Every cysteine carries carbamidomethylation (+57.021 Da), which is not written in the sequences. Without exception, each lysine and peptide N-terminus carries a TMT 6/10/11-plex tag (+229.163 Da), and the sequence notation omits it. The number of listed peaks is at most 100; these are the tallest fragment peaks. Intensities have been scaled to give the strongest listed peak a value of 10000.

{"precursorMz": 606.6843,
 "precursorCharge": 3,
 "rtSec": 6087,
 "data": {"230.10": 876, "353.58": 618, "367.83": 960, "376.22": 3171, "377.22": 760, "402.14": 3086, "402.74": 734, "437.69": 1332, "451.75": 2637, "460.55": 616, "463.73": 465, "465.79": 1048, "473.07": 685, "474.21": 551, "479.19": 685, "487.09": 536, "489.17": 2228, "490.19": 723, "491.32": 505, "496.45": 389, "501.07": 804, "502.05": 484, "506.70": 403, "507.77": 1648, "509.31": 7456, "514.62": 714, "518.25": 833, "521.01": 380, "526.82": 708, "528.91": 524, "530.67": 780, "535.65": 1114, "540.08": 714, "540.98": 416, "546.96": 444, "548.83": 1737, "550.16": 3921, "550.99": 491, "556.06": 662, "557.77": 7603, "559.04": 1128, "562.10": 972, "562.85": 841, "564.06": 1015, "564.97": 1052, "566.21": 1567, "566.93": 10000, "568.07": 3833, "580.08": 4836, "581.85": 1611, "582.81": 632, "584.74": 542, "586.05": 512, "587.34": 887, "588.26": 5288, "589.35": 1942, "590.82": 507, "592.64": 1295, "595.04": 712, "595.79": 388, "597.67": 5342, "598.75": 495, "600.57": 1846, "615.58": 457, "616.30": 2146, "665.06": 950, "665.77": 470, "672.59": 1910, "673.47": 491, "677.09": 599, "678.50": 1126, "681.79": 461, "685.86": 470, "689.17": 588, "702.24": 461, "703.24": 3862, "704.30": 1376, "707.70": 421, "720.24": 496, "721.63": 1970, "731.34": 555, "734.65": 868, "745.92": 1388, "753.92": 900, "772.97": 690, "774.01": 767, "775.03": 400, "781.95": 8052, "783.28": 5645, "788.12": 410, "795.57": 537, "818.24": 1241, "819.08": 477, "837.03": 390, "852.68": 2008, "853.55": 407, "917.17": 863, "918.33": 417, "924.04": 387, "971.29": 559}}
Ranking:
  FKS[+79.9663]VDDVIK, probability 99%
Theoretical neutral mass: 1817.0308 Da; Matched intensity: 36%; Backbone bonds with an ion: 6 of 8; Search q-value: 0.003; Protein match: Aldehyde dehydrogenase 1A1 (Aldh1a1, P24549); Taxon: Mus musculus; Measured neutral mass: 1817.031 Da; Order not fixed by the main ion series: F1-K2, S3-V4
Ion assignments: 367.83 [b2^2+], 376.22 [y1], 402.14 [b3-H3PO4^2+], 451.75 [b4-H3PO4^2+ or b3^2+], 489.17 [y2], 490.19 [y2 M+1], 501.07 [b4^2+], 509.31 [b5-H3PO4^2+], 566.93 [b6-H3PO4^2+], 588.26 [y3], 589.35 [y3 M+1], 600.57 [p-H2O^3+], 616.30 [b7-H3PO4^2+ or b6^2+], 665.06 [b7^2+], 703.24 [y4], 704.30 [y4 M+1], 721.63 [y8^2+ or b8^2+], 818.24 [y5], 819.08 [y5 M+1]

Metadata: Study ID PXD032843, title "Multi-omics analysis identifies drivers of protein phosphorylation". Sample organism: Mus musculus. Experimental condition: strain: Collaborative Cross strains (mixed in multiplex); material: liver; treatment: fasted 6 hours; extract: Fe-NTA phosphopeptide enrichment; multiplexed samples: male and female mice of 58 Collaborative Cross strains plus pooled reference. The peptides come from proteins digested with trypsin. The data were collected using CID fragmentation. MS2 resolution: low (0.5 m/z tolerance).